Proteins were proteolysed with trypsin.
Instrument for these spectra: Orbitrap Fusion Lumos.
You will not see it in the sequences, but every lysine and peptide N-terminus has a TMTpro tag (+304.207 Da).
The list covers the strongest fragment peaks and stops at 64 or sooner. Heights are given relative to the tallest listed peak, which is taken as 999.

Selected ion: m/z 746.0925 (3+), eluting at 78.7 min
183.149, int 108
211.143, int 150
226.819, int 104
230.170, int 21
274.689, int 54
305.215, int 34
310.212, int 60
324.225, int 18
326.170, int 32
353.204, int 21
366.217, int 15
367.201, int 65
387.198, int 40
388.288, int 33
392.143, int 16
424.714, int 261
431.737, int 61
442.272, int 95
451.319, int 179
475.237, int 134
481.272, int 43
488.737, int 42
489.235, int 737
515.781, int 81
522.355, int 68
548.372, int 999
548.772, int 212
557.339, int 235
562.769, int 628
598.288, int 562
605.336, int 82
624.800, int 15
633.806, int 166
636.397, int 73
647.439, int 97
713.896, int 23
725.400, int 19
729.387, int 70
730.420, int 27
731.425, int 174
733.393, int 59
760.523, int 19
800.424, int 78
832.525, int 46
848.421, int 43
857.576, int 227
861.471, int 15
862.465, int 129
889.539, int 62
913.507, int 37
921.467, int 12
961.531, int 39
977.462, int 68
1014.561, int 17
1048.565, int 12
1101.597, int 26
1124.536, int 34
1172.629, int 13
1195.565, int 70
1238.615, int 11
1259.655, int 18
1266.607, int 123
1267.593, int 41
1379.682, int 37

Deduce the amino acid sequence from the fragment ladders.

Since the precursor at m/z 746.0925 has charge 3+, its neutral mass is 2235.256 Da.

The y ladder begins at 19.018 (water plus a proton) and is read from the C-terminus:
y1 451.319: +432.301 = K(+304.21)
y2 548.372: +97.053 = P
y3 647.439: +99.067 = V
y4 760.523: +113.084 = L/I
y5 857.576: +97.053 = P
Spacing between the final y ion and MH+: 1378.69 = a gap that this step does not resolve

b series, N-terminal end first, starting from the mass of a proton (1.007):
b1 442.272: +441.265 = H with the terminal +304.21
b2 605.336: +163.064 = Y
b3 733.393: +128.057 = Q
b4 848.421: +115.028 = D
b5 977.462: +129.041 = E
b6 1124.536: +147.074 = F
b7 1195.565: +71.029 = A
b8 1266.607: +71.042 = A
b9 1379.682: +113.075 = L/I

Peptide match HYQDEFAAIPLVPK; calc. mass 2235.255 Da. Telling L from I takes more than these masses.

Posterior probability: 0.99
Interpreted peaks: 451.319 = y1, 548.372 = y2, 274.689 = y2^2, 647.439 = y3, 324.225 = y3^2, 760.523 = y4, 857.576 = y5, 442.272 = b1, 605.336 = b2, 733.393 = b3, 367.201 = b3^2, 848.421 = b4, 424.714 = b4^2, 977.462 = b5, 489.235 = b5^2, 1124.536 = b6, 562.769 = b6^2, 1195.565 = b7, 598.288 = b7^2, 1266.607 = b8, 633.806 = b8^2, 1379.682 = b9, 624.800 = b8-H2O^2, 1238.615 = a8, 183.149 = IP-CO internal, 211.143 = IP internal, 310.212 = PLV internal, 392.143 = DEF internal, 305.215 = tag ion